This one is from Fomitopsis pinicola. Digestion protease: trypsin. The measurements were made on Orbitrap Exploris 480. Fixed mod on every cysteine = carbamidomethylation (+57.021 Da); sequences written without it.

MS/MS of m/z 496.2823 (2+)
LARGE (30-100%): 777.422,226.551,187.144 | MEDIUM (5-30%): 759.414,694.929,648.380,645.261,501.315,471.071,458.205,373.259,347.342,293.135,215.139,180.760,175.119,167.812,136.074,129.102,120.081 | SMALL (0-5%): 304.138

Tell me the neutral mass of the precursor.
990.550 Da, calculated as (m/z − 1.00728) × 2.

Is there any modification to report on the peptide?
Negative.

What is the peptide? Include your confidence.
TLEFQVVR (confidence 99%)

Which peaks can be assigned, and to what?
imm. F 120.081 | y(1) 175.119 | a(2) 187.144 | b(2) 215.139 | y(3) 373.259 | y(4) 501.315 | y(5) 648.380 | y(6)-H2O 759.414 | y(6) 777.422